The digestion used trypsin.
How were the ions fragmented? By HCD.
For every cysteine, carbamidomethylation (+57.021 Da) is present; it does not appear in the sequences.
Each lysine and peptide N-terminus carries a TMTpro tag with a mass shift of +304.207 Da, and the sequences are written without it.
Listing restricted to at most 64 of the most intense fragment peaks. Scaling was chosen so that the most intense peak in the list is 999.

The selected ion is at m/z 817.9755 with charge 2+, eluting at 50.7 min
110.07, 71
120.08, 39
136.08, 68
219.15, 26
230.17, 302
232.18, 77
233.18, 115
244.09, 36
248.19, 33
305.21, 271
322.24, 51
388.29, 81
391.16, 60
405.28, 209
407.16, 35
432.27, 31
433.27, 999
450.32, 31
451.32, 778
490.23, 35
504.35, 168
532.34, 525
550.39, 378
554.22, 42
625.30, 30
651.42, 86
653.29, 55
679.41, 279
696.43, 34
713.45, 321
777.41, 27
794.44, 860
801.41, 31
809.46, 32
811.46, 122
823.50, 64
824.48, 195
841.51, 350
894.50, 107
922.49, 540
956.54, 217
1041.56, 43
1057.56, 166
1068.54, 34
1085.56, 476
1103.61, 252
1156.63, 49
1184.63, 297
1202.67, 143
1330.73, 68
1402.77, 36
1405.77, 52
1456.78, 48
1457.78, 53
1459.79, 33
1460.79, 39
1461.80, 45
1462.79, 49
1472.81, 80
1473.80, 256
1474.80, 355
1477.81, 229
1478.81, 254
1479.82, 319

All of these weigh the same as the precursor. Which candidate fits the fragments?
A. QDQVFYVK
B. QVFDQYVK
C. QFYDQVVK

Chosen: B (QVFDQYVK). Compare the matched b and y ions: 8 for A, 14 for B and 6 for C.

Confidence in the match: 0.99
Identified fragments: F immonium at 120.08, Y immonium at 136.08, internal DQ at 244.09, whole tag at 305.21, internal FDQ at 391.16, a1 at 405.28, internal DQY at 407.16, b1 at 433.27, y1 at 451.32, internal VFDQ at 490.23, a2 at 504.35, b2 at 532.34, y2 at 550.39, internal FDQY at 554.22, a3 at 651.42, b3 at 679.41, y3 at 713.45, b4-NH3 at 777.41, b4 at 794.44, prec-NH3++ at 809.46, y4-H2O at 823.50, y4-NH3 at 824.48, y4 at 841.51, a5 at 894.50, b5 at 922.49, y5 at 956.54, a6 at 1057.56, b6-NH3 at 1068.54, b6 at 1085.56, y6 at 1103.61, a7 at 1156.63, b7 at 1184.63, y7 at 1202.67